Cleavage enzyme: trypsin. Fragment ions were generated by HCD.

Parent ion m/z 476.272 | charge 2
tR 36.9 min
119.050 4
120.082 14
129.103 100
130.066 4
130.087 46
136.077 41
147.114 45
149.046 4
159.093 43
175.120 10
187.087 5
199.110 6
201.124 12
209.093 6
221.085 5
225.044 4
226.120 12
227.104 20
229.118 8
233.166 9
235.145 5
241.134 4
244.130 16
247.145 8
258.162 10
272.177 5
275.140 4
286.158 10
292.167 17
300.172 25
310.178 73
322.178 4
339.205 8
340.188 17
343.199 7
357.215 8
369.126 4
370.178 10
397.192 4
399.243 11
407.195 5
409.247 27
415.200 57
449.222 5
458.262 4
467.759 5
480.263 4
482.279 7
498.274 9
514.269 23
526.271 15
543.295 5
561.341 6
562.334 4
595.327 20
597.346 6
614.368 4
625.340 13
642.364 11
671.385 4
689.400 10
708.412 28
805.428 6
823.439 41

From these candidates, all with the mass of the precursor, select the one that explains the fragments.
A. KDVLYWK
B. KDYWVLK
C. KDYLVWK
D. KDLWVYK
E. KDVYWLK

D fits best. Compare the matched b and y ions: 7 for A, 6 for B, 7 for C, 11 for D and 6 for E.

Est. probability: 99%
Ions assigned:
m/z 129.10: y1-H2O
m/z 130.09: y1-NH3
m/z 136.08: imm(Y)
m/z 147.11: y1
m/z 159.09: imm(W)
m/z 201.12: internal-DL-CO
m/z 226.12: b2-H2O
m/z 227.10: b2-NH3
m/z 229.12: internal-DL
m/z 244.13: b2
m/z 258.16: internal-WV-CO
m/z 272.18: internal-LW-CO
m/z 286.16: internal-WV
m/z 292.17: y2-H2O
m/z 300.17: internal-LW
m/z 310.18: y2
m/z 339.21: b3-H2O
m/z 340.19: b3-NH3
m/z 357.22: b3
m/z 399.24: internal-LWV
m/z 409.25: y3
m/z 415.20: internal-DLW
m/z 449.22: internal-WVY
m/z 467.76: precursor-NH3²⁺
m/z 514.27: internal-DLWV
m/z 526.27: b4-NH3
m/z 543.30: b4
m/z 595.33: y4
m/z 614.37: a5
m/z 625.34: b5-NH3
m/z 642.36: b5
m/z 708.41: y5
m/z 805.43: b6
m/z 823.44: y6